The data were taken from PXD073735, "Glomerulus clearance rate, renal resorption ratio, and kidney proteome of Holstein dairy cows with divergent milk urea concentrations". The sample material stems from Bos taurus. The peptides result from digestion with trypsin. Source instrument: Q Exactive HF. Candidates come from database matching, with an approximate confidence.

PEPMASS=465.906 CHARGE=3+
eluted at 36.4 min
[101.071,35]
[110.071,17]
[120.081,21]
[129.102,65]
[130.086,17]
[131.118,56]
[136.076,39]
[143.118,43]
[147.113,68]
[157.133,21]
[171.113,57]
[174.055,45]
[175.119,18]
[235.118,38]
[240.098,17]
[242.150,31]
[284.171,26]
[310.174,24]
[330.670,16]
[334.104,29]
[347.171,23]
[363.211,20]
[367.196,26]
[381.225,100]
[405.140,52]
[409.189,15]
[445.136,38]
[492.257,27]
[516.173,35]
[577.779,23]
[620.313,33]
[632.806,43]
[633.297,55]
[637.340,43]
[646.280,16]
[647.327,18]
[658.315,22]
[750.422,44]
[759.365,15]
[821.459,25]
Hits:
1. LQDW[Dioxidation]ALQQPHK (0.90)
Modified residues: dioxidation on W4; Formula: C62H94N18O19; Calculated monoisotopic mass: 1394.6943 Da; Intensity explained: 61%; Bonds covered: 7 of 10; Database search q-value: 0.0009; From protein: Guanidinoacetate N-methyltransferase (GAMT, Q2TBQ3); Protein positions: 99-109; Species: Bos taurus; Residues the ladder does not order: L1-Q2, D3-W4
Ions assigned: 101.071 [immonium Q] | 110.071 [immonium H] | 129.102 [y1-H2O] | 130.086 [y1-NH3] | 147.113 [y1] | 235.118 [PH internal] | 242.150 [b2] | 284.171 [y2] | 334.104 [DW[Dioxidation] internal] | 363.211 [y3-H2O] | 381.225 [y3] | 405.140 [DW[Dioxidation]A internal] | 492.257 [y4-NH3] | 577.779 [y9²⁺] | 620.313 [y5-NH3] | 632.806 [y10-H2O²⁺] | 633.297 [y10-NH3²⁺] | 637.340 [y5] | 646.280 [b5] | 750.422 [y6] | 759.365 [b6] | 821.459 [y7]